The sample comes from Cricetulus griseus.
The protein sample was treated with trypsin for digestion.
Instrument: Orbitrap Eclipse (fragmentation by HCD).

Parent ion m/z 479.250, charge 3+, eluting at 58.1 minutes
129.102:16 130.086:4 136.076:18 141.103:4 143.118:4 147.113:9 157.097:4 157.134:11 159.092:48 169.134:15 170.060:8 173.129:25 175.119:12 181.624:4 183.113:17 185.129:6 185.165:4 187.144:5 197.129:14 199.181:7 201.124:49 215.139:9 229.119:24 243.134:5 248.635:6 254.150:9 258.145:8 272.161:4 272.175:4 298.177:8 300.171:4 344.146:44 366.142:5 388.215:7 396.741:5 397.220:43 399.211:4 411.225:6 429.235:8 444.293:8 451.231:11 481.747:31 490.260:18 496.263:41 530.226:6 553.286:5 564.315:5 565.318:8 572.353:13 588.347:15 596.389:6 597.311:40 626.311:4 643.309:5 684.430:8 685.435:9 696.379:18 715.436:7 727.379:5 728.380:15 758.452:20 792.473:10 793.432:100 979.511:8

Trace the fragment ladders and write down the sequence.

A neutral mass of 1434.728 Da follows from the precursor at m/z 479.250 with charge 3+.

y series, read from the C-terminus, beginning at water plus a proton (19.018):
y1 175.119: +156.101 = R
y3 399.211: +224.092 = a gap consistent with H + S
y4 496.263: +97.052 = P
y5 597.311: +101.048 = T
y6 696.379: +99.068 = V
y7 793.432: +97.053 = P
y8 979.511: +186.079 = W
MH+ exceeds the last y ion by 456.22, corresponding to residues not identified by this step

The b ladder begins at 1.007 (a proton) and is read from the N-terminus:
b2 229.119: +228.112 = a gap consistent with D + L/I, or E + V, or M + P
b3 344.146: +115.027 = D
b5 643.309: +299.163 = a gap consistent with L/I + W

Between the cleavages of b 344.146 and y 979.511, by the precursor mass: 113.09 = L/I

Combined: (228.112 Da)DLWPVTP(224.092 Da)R. These steps give only the mass of each gap. Any L could be I.

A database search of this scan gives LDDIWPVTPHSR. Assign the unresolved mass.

The gap of 228.112 is LD, calculated 228.111.
The gap of 224.092 is HS, calculated 224.091.
Total: 1434.726 Da calculated, 1434.728 Da from the precursor.

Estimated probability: 0.99
Ions assigned:
159.092,W immonium
169.134,int(PV-CO)
175.119,y1
197.129,int(PV)
201.124,a2
229.119,b2
248.635,y4^2+
272.175,int(IW-CO)
298.177,int(PVT)
300.171,int(IW)
344.146,b3
388.215,y7-H2O^2+
397.220,y7^2+
399.211,y3
481.747,y8-NH3^2+
490.260,y8^2+
496.263,y4
530.226,int(DDIW)
597.311,y5
643.309,b5
696.379,y6
793.432,y7
979.511,y8